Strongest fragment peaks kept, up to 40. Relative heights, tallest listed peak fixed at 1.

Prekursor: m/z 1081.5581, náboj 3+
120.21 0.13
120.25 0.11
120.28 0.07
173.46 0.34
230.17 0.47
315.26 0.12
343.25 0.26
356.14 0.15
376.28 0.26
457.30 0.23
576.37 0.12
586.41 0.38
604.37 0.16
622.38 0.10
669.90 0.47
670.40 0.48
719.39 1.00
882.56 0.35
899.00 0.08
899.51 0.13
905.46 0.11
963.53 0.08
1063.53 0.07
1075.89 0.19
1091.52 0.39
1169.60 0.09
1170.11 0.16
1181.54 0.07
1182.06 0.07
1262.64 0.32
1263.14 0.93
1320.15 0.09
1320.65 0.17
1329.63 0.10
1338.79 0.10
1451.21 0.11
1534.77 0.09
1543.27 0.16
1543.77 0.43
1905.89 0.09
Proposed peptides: {"[+229.1629]-LNFN[+0.9840]GEGEPEELMVDNWRPAQPLK[+229.1629]": "almost certain, 99%"}
PTMs: a TMT 6/10/11-plex tag on the N-terminus, deamidation on N4 and a TMT 6/10/11-plex tag on K24 | Precursor mass error: +1.3 ppm | Share of listed intensity explained: 80% | Bond coverage: 12 of 23 | Protein match: Carbonic anhydrase 2 (CA2, P00918) | Position in protein: 228-251
Peaks accounted for:
  376.28 y1
  586.41 y3
  882.56 y6
  1338.79 y9
  669.90 y9 2+
  899.00 y13 2+
  963.53 y14 2+
  1169.60 y18 2+
  1262.64 y20 2+
  1320.15 y21 2+
  343.25 b1
  457.30 b2
  604.37 b3
  719.39 b4
  905.46 b6
  1091.52 b8
  315.26 a1
  576.37 a3
  1063.53 a8
  1075.89 p-NH3 3+
  356.14 int(EPE)
  230.17 tag ion
  670.40 y9 2+ isotope
  899.51 y13 2+ isotope
  1170.11 y18 2+ isotope
  1263.14 y20 2+ isotope
  1320.65 y21 2+ isotope

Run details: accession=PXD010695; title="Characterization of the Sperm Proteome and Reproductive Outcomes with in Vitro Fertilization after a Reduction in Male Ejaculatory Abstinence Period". Organism of origin: Homo sapiens. Protease used: trypsin. Acquisition details: instrument Orbitrap Fusion, fragmentation HCD.